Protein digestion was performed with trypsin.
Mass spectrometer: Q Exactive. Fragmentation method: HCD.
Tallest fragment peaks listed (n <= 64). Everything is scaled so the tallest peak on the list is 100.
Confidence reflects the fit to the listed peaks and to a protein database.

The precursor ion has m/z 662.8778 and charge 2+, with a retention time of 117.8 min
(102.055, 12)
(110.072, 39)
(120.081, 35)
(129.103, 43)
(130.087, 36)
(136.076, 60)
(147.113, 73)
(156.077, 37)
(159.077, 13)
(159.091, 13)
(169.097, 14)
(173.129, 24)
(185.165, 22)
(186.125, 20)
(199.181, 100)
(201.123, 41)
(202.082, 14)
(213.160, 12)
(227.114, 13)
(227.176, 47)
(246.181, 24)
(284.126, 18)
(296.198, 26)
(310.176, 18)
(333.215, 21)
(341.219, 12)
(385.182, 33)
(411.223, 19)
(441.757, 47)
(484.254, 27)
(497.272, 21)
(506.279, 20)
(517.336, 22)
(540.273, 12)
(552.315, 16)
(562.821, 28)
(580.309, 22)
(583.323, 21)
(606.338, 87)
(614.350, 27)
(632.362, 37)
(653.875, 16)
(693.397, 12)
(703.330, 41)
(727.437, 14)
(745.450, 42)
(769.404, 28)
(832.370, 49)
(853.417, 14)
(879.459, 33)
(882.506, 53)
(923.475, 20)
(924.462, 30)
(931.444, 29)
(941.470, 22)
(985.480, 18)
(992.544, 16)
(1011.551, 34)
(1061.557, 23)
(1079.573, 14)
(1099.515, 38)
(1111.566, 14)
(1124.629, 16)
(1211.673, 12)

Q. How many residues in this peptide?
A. 12 residues long.

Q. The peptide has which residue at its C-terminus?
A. That is lysine (K).

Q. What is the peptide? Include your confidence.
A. ISLEHIDALSVK [0.99]

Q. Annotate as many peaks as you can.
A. 102.055 [imm(E)] | 110.072 [imm(H)] | 129.103 [y_1-H2O] | 130.087 [y_1-NH3] | 147.113 [y_1] | 173.129 [a_2] | 201.123 [b_2] | 246.181 [y_2] | 296.198 [b_3-H2O] | 333.215 [y_3] | 441.757 [y_8^2] | 497.272 [y_9-H2O^2] | 506.279 [y_9^2] | 517.336 [y_5] | 552.315 [a_5] | 562.821 [y_10^2] | 580.309 [b_5] | 606.338 [y_11^2] | 614.350 [y_6-H2O] | 632.362 [y_6] | 653.875 [p-H2O^2] | 693.397 [b_6] | 727.437 [y_7-H2O] | 745.450 [y_7] | 879.459 [b_8] | 882.506 [y_8] | 992.544 [b_9] | 1011.551 [y_9] | 1061.557 [b_10-H2O] | 1079.573 [b_10] | 1124.629 [y_10] | 1211.673 [y_11]

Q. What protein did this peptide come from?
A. DNA primase large subunit (PRIM2, A0A8V0X537, Gallus gallus), residues 289 to 300; it is shared, with other genes numbering 1.

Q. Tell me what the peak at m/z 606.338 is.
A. The ion y_11^2 gives the peak at m/z 606.338; it corresponds to the last 11 residues (SLEHIDALSVK), charge 2+.

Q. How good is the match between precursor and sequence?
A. From the calculated m/z, 662.8772, an error of +0.9 ppm follows.

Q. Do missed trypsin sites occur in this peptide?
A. Missed sites: 0.